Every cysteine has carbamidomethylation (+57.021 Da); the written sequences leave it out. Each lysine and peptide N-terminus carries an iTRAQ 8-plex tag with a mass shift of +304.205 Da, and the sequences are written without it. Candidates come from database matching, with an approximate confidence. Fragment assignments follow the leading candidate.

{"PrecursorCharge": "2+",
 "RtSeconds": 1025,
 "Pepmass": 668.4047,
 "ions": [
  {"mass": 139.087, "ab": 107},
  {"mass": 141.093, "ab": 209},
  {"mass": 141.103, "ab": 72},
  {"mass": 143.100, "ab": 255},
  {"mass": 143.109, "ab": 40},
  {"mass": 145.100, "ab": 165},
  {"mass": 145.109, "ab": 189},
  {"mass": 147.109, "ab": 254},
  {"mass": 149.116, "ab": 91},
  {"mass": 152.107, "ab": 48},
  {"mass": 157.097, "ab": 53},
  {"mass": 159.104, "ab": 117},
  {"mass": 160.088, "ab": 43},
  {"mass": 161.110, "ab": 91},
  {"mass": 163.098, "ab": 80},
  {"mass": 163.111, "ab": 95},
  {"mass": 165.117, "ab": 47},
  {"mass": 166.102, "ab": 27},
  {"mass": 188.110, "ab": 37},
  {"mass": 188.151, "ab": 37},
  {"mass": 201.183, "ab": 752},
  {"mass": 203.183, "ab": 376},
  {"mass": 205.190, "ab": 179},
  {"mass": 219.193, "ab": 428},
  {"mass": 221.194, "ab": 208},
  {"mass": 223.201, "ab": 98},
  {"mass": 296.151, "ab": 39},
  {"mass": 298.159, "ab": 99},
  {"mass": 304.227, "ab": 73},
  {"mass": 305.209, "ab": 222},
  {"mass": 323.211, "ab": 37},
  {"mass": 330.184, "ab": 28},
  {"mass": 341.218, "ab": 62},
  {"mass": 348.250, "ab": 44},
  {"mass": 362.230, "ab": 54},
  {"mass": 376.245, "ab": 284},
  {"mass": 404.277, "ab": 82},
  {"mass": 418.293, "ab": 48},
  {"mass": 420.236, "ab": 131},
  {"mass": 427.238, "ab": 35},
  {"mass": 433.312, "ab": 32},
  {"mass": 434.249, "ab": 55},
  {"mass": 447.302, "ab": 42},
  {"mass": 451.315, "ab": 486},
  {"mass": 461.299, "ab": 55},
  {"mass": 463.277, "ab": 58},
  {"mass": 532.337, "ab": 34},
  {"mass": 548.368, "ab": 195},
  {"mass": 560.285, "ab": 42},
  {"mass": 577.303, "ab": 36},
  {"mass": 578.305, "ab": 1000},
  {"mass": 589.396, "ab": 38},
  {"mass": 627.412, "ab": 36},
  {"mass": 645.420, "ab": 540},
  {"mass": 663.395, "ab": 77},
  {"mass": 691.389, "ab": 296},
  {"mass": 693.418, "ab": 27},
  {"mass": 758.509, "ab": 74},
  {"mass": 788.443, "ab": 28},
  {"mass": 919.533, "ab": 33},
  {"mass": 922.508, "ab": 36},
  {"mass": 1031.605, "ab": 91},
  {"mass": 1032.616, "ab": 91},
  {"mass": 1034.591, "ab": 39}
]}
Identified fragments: 451.315 (y1) | 548.368 (y2) | 645.420 (y3) | 758.509 (y4) | 376.245 (b1) | 463.277 (b2) | 578.305 (b3) | 691.389 (b4) | 788.443 (b5) | 627.412 (y3-H2O) | 348.250 (a1) | 663.395 (a4) | 305.209 (cleaved tag)
Proposed peptide: ASDIPPK
Confidence in the match: very high
Modifications: only the fixed ones
Elemental formula: C46[13C]14H102N14[15N]2O17
Calculated monoisotopic mass: 1334.8019 Da
Error: -5.3 ppm
Intensity explained: 38%
Protein: Probable cytosol aminopeptidase (pepA, B0JL23)
Protein positions: 231-237
Species: Microcystis aeruginosa
Neutral mass: 1334.795 Da
Residues the ladder does not order: none

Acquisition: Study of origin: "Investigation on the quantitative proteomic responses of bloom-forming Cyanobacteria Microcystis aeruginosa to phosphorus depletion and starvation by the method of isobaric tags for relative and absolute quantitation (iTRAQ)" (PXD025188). Organism(s): Microcystis aeruginosa. Sample details: strain: FACHB-905; material: cells; medium: BG-11 with varied phosphorus; time: 7 days; mixed conditions: phosphorus 5.4 mg/L (2 replicates), 0.054 mg/L (3 replicates), 0 mg/L (3 replicates); fraction: SCX fraction 8. Protease: trypsin. Run on Q Exactive HF, fragmented with HCD.